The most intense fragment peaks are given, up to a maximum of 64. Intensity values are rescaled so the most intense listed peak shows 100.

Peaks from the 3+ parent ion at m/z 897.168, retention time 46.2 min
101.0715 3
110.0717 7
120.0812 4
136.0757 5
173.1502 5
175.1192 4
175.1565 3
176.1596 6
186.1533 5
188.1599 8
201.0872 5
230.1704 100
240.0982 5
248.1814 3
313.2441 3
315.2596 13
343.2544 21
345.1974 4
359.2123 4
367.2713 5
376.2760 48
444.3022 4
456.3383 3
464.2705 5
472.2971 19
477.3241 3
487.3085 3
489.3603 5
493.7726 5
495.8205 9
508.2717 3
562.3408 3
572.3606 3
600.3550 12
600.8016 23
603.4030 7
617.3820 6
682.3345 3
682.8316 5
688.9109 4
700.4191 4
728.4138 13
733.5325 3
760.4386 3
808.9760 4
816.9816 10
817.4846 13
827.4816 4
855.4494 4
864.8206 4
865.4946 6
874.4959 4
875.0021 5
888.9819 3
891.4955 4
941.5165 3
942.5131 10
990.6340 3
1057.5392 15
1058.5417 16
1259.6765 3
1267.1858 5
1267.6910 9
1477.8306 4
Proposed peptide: [+229.1629]-LEQQVDDLE[+14.0157]GSLEQEK[+229.1629]K[+229.1629]
Assignment confidence: 75%
Next best: [+229.1629]-LEQQVDDLEGSLE[+14.0157]QEK[+229.1629]K[+229.1629] (confidence 10%)
The peaks do not settle the modification site.
Assigned peaks for the leading candidate: y1 +K[+229.1629] at 376.2760, y2 +K[+229.1629] at 733.5325, y2^2+ at 367.2713, y4 +QE at 990.6340, y4^2+ at 495.8205, y8^2+ at 688.9109, y9^2+ +E[+14.0157] at 760.4386, y10^2+ +L at 816.9816, y11^2+ +D at 874.4959, b1 +[+229.1629]-L at 343.2544, b2 +E at 472.2971, b3 +Q at 600.3550, b4 +Q at 728.4138, b5 +V at 827.4816, b6 +D at 942.5131, b7 +D at 1057.5392, y4-17^2+ at 487.3085, y11-18^2+ at 865.4946, a1 at 315.2596, a2 at 444.3022, a3 at 572.3606, a4 at 700.4191, parent-17^3+ at 891.4955, Q immonium at 101.0715, cleaved tag at 230.1704, y10^2+ iso1 at 817.4846, y11^2+ iso1 at 875.0021, b7 iso1 at 1058.5417

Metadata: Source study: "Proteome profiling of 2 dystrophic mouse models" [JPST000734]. Sample origin: Mus musculus. Peptides were produced with trypsin as the protease. Setup: Q Exactive, HCD.